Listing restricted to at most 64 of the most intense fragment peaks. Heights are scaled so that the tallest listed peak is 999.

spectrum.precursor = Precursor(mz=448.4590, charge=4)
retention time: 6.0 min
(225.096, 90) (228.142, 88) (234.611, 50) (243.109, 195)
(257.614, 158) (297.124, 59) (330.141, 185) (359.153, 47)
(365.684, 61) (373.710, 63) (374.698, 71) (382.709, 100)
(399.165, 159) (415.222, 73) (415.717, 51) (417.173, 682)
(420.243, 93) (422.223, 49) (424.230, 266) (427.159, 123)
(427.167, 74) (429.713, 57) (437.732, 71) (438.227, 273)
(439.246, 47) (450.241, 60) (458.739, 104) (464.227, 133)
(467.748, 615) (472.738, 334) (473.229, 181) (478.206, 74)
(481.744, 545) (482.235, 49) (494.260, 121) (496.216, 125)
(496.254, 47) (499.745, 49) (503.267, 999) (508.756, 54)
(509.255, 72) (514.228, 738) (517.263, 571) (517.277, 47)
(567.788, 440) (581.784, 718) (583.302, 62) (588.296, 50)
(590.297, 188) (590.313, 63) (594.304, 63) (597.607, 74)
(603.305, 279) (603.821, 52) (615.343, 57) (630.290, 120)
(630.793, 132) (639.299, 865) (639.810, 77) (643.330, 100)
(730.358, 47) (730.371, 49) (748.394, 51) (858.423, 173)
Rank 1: ARERFSQSAEDPSSSH (secure)
PTMs: none
Elemental formula: C72H111N25O29
Mass error: +5.0 ppm
Cleavages seen: 8 of 15
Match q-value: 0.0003
Source protein: Seminal vesicle secretory protein 5 (Svs5, P30933)
Precursor neutral mass: 1789.807 Da
Residues the ladder does not order: A1-Q7, S15-H16
Annotation: 225.096 -> y2-H2O+, 243.109 -> y2+, 257.614 -> y5++, 330.141 -> y3+, 359.153 -> PSSS internal, 365.684 -> b6-NH3++, 399.165 -> y4-H2O+, 417.173 -> y4+, 429.713 -> b7-NH3++, 438.227 -> b7++, 472.738 -> b8-H2O++, 473.229 -> b8-NH3++, 481.744 -> b8++, 496.216 -> y5-H2O+, 514.228 -> y5+, 517.263 -> b9++, 581.784 -> b10++, 597.607 -> precursor+++, 630.290 -> b11-H2O++, 630.793 -> b11-H2O++ isotope, 639.299 -> b11++, 643.330 -> b5-NH3+, 730.358 -> b6-NH3+, 858.423 -> b7-NH3+

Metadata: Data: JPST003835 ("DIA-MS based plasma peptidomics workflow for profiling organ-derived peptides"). The origin of the sample is Mus musculus. Sample details: material: muscle; extract: endogenous peptide extract. Proteolytic digestion was not part of the sample preparation. Note that the instrument was timsTOF HT.